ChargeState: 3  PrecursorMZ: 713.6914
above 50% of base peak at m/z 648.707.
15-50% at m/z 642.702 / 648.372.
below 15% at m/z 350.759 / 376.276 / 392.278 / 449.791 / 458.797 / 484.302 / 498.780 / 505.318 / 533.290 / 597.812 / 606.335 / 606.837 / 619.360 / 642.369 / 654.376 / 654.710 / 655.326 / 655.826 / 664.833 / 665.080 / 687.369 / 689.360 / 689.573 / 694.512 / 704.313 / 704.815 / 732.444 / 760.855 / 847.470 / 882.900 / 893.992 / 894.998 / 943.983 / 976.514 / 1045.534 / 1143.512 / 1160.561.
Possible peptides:
#1 [TMT6plex]-IK[TMT6plex]T[Phospho]DS[Phospho]EDINEK[TMT6plex] | 99%
Mods: a TMT 6/10/11-plex tag on the N-terminus, a TMT 6/10/11-plex tag on K2, phosphorylation on T3, phosphorylation on S5 and a TMT 6/10/11-plex tag on K11
Chemical formula: C77[13C]12H152N17[15N]3O35P2
Precursor mass error: +0.3 ppm
Share of listed intensity explained: 33%
Cleavages seen: 8 of 10
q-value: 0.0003
Source protein: Poly(A) RNA polymerase mitochondrial-like central palm domain-containing protein (PF3D7_1227400, Q8I5E4)
Protein's organism: Plasmodium falciparum
Stretches of unproven order: I1-K2, T3-D4
Annotation:
- 498.780: b4++
- 732.444: y4+
- 392.278: b3-H3PO4++
- 655.826: b7-H3PO4++ 13C
- 655.326: b7-H3PO4++
- 449.791: b4-H3PO4++
- 619.360: y3+
- 704.815: b7++ 13C
- 1045.534: y7-H3PO4+
- 704.313: b7++
- 597.812: b6-H3PO4++
- 533.290: b5-H3PO4++
- 1143.512: y7+
- 376.276: y1+
- 760.855: b8++
- 976.514: y6+
- 847.470: y5+
- 1160.561: y8-H3PO4+
- 505.318: y2+
- 350.759: b2++

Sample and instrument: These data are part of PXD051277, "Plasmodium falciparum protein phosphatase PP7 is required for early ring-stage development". Source organism: Plasmodium falciparum 3D7. Sample details: strain: 3D7 DiCre PP7-HA:loxP; material: schizonts (saponin-lysed parasite pellet); medium: RPMI 1640 with Albumax II in human erythrocytes; extract: SMOAC phosphopeptide enrichment, basic reversed-phase fractionation; tmt channels: vehicle (DMSO) vs rapamycin-induced PP7 disruption, 5 each; fraction: fraction 4. The proteins underwent trypsin digestion. These are CID spectra acquired on Orbitrap Eclipse.